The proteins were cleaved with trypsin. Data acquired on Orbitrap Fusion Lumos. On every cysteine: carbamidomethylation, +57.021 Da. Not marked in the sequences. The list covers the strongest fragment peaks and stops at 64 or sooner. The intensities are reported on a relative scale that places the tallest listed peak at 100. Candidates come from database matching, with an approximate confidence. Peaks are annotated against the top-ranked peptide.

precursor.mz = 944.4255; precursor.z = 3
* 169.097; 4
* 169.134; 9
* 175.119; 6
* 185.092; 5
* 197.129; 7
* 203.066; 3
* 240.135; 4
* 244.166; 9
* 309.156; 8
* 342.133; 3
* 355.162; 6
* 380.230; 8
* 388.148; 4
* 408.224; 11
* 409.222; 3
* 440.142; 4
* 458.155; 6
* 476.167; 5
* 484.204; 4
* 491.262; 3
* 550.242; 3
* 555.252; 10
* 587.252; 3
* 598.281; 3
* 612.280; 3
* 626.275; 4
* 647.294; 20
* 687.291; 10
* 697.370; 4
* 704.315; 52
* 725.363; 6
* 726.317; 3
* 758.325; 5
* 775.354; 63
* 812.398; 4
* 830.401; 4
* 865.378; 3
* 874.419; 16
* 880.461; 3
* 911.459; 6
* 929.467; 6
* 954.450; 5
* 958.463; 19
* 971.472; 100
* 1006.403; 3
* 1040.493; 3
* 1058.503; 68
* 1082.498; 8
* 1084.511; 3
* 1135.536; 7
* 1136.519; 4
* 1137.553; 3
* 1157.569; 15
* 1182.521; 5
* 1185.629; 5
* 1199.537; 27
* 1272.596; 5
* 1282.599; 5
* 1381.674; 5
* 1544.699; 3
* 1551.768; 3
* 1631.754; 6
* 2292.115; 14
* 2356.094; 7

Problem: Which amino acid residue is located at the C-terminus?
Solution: R = arginine.

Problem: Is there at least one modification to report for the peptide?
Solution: Yes, the peptide has oxidation on M10.

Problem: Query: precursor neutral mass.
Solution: 2830.255 Da, from (m/z − 1.00728) × 3.

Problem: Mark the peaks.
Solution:
ion	m/z
y1 +R	175.119
y5	550.242
y6 +P	647.294
y7 +G	704.315
y8 +A	775.354
y9 +V	874.419
y10 +P	971.472
y11 +S	1058.503
y12 +V	1157.569
y13 +D	1272.596
y16 +SGQ	1544.699
y17 +S	1631.754
y24	2356.094
b2 +SD	203.066
b5 +DGT	476.167
y7-NH3	687.291
y8-NH3	758.325
y10-NH3	954.450
y11-H2O	1040.493
y24-CH4SO	2292.115
b5-H2O	458.155
b9-H2O	865.378
b12-CH4SO	1136.519
b12-H2O	1182.521
int PV-CO	169.134
int SP	185.092
int PV	197.129
int PPN	309.156
int SGQD	388.148
int PPNV	408.224
int PPNVM(ox)G	612.280

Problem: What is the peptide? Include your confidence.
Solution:
* SDDGTPPNVM(ox)GLSSGQDVSPVAGPSGACR, probability 0.99

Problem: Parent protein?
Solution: Uncharacterized protein (g.26810, A0A1B6GKN5, Cuerna arida), residues 51 to 79 (not unique: other genes encoding it, 1).

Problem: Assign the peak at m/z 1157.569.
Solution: m/z 1157.569 is assigned as y12, that is, the last 12 residues (VSPVAGPSGACR), charge 1+.

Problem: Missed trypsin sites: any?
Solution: The peptide contains none.